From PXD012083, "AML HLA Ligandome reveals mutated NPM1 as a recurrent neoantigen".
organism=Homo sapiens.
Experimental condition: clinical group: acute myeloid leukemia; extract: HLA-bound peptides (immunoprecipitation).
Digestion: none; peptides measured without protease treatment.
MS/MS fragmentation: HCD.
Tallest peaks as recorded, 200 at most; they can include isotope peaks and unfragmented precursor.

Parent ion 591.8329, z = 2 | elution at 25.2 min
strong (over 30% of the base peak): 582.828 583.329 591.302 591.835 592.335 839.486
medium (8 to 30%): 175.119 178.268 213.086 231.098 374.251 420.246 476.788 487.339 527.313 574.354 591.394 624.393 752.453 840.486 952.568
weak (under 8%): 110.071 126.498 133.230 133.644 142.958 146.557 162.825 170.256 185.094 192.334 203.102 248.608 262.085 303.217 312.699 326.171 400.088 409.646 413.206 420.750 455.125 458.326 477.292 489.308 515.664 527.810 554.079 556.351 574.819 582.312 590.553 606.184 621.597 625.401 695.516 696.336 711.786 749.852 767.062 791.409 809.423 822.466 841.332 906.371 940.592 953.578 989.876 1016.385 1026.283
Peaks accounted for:
175.119  y1 +R
303.217  y2 +K
374.251  y3 +A
487.339  y4 +I
624.393  y5 +H
312.699  y5++
752.453  y6 +Q
839.486  y7 +S
420.246  y7++
952.568  y8 +I
476.788  y8++
527.313  y9++ +T
231.098  b2 +ET
696.336  b6
809.423  b7 +I
822.466  y7-NH3
213.086  b2-H2O
326.171  b3-H2O
413.206  b4-H2O
791.409  b7-H2O
203.102  a2
582.828  precursor-H2O++
591.835  precursor++
110.071  H immonium
420.750  y7++ M+1
477.292  y8++ M+1
527.810  y9++ M+1
583.329  precursor-H2O++ M+1
592.335  precursor++ M+1
625.401  y5 M+1
840.486  y7 M+1
953.578  y8 M+1
Call: ETISQHIAKR
Estimated confidence: very high
Could also be: n/a
Modifications: none; Calculated mass: 1181.6517 Da; Precursor mass error: -0.4 ppm; Matched intensity: 74%; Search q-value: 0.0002; Taxon: Homo sapiens; Observed mass: 1181.651 Da; Residues the ladder does not order: none